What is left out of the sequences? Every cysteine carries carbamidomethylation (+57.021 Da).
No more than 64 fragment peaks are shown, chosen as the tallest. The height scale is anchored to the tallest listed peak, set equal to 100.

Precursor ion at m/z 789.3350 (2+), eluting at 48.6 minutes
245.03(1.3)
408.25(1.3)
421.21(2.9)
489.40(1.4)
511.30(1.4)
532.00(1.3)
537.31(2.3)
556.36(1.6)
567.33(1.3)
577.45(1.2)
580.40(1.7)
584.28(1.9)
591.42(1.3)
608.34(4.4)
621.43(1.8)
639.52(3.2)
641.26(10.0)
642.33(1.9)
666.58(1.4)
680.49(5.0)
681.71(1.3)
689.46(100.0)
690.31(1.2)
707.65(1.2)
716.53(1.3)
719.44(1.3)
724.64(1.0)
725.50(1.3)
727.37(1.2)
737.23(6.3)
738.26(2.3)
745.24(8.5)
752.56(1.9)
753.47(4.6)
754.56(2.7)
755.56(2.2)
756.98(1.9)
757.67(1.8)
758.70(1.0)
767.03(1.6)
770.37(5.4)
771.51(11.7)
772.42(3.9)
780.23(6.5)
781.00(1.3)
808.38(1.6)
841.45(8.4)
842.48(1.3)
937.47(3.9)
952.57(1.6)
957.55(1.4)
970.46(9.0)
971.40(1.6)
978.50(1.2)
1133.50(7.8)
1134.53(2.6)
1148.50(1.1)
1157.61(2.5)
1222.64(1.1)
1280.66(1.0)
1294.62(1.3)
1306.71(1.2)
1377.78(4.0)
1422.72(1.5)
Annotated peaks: 689.46 -> y11(2+) | 641.26 -> y5 | 970.46 -> y8 | 745.24 -> y12-H2O(2+) or y12-NH3(2+) | 841.45 -> y7 | 1133.50 -> y9 | 737.23 -> b6 | 770.37 -> y6 | 680.49 -> y11-H2O(2+) | 753.47 -> y6-NH3 | 608.34 -> b5 | 1377.78 -> y11 | 937.47 -> b8 | 421.21 -> y3 | 754.56 -> y6-NH3+i | 1134.53 -> y9+i | 1157.61 -> b10 | 738.26 -> b6+i | 642.33 -> y5+i | 971.40 -> y8+i | 842.48 -> y7+i
Proposed peptide: AEPFYEAEGYHQH
Probability correct: 0.99
Modified residues: none | Molecular formula: C72H92N18O23 | Theoretical neutral mass: 1576.6583 Da | Error: -1.8 ppm | Share of listed intensity explained: 71% | Bonds covered: 7 of 12 | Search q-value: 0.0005 | Taxon: Bacillus subtilis | Specificity: one end was not made by the enzyme

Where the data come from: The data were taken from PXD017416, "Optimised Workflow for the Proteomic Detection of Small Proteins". Species sampled: Bacillus subtilis subsp. subtilis str. 168. Recorded for this sample: strain: 168 trp+; material: cells; extract: trypsin digest; method: LTQ Orbitrap Elite, CID. The digest was prepared with trypsin. The experiment used CID for fragmentation. Fragment m/z values are accurate only to about 0.5.